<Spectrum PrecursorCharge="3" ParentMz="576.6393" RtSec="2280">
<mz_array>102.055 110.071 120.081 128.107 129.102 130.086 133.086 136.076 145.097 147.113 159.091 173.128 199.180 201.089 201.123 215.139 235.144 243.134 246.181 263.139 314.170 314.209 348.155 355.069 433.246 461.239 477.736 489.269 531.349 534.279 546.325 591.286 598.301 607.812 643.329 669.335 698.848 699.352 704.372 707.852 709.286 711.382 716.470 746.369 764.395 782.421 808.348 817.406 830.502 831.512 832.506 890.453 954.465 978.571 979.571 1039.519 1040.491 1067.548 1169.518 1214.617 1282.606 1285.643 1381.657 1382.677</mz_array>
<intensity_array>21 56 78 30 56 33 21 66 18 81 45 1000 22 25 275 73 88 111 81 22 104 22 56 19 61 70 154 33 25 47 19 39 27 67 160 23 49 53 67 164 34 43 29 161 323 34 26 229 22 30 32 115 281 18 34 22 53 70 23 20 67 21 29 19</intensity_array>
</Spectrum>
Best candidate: SILEAFIHAGAENEVK
Probability correct: 0.99
Mods: none
Theoretical neutral mass: 1726.8890 Da
Protein match: CTP synthase (pyrG, F0RH17)
Organism: Cellulophaga lytica
Peaks accounted for:
imm. E: 102.055
imm. H: 110.071
imm. F: 120.081
y1-H2O: 129.102
y1-NH3: 130.086
y1: 147.113
a2: 173.128
internal EA: 201.089
b2: 201.123
internal LE-CO: 215.139
internal LE: 243.134
y2: 246.181
internal LEA: 314.170
b3: 314.209
internal EAF: 348.155
internal LEAF: 461.239
y9++: 477.736
y4: 489.269
y10++: 534.279
y11++: 607.812
y12++: 643.329
y13-H2O++: 698.848
y13-H2O++ isotope: 699.352
y13++: 707.852
y7: 746.369
y14++: 764.395
y8: 817.406
y9: 954.465
y10: 1067.548
y11: 1214.617
y12: 1285.643

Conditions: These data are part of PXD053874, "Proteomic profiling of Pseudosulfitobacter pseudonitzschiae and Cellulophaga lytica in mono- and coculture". Species in the dataset: Cellulophaga lytica and Pseudosulfitobacter pseudonitzschiae. Conditions of this sample: material: cells from agar colonies; medium: RMAR agar (1.2% agar). Protease for the digest: trypsin. MS2 spectra: HCD, acquired on Orbitrap Exploris 480.